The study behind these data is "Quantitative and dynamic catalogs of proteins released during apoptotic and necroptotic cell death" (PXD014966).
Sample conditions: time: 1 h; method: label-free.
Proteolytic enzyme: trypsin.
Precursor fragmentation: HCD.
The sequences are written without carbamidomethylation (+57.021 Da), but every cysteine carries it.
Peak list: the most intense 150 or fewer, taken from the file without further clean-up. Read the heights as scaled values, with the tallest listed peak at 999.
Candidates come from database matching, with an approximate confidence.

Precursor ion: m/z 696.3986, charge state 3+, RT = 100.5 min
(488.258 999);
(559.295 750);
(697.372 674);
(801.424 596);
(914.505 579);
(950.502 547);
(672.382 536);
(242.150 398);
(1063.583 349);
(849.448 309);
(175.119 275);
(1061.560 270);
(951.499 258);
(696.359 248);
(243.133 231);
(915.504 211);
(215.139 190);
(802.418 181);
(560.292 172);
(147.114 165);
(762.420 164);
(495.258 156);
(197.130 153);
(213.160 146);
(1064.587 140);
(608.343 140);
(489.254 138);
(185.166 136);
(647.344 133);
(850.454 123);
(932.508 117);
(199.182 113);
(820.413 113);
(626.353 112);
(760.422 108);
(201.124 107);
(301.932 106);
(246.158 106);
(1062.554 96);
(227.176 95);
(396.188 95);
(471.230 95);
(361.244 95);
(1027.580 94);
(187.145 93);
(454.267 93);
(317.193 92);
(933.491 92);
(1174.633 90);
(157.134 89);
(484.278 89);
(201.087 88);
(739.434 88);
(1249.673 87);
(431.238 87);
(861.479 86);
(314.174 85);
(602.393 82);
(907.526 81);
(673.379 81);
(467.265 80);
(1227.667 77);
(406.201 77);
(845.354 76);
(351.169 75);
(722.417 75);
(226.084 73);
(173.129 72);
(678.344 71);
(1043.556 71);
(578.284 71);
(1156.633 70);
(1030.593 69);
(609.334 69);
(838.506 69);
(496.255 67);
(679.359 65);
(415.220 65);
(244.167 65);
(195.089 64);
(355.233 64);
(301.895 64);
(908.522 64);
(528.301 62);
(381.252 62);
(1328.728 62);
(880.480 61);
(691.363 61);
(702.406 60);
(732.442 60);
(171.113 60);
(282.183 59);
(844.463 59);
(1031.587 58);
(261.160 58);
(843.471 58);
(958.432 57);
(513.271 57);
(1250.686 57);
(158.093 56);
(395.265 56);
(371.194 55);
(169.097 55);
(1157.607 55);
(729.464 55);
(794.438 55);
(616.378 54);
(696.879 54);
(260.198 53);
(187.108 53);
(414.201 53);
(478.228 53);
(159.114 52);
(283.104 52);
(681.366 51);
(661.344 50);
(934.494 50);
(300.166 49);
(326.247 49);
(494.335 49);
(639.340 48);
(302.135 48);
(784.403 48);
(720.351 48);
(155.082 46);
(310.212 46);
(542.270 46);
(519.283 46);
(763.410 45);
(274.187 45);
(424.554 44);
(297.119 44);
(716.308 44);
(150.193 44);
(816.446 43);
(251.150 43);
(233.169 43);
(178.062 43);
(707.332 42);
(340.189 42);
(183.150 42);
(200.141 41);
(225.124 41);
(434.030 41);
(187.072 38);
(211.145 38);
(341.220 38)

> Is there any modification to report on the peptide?
No, nothing to report.

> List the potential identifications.
ENGLVILVSVITSCLQTLK
Confidence: 0.99

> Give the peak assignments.
147.114 → y1
226.084 → b2-H2O
260.198 → y2
283.104 → b3-H2O
326.247 → internal LVI
361.244 → y3
396.188 → b4-H2O
414.201 → b4
495.258 → b5-H2O
513.271 → b5
602.393 → y5
608.343 → b6-H2O
609.334 → b6-NH3
626.353 → b6
722.417 → b7-NH3
739.434 → b7
762.420 → y6
838.506 → b8
849.448 → y7
850.454 → y7+i
907.526 → b9-H2O
908.522 → b9-H2O+i
933.491 → y8-NH3
934.494 → y8-NH3+i
950.502 → y8
951.499 → y8+i
1063.583 → y9
1064.587 → y9+i
1249.673 → y11
1250.686 → y11+i

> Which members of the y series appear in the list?
y1, y2, y3, y5, y6, y7, y8, y9 and y11.

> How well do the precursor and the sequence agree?
The calculated m/z equals 696.3975; accordingly, the error equals +1.5 ppm.

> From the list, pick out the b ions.
b4, b5, b6, b7 and b8.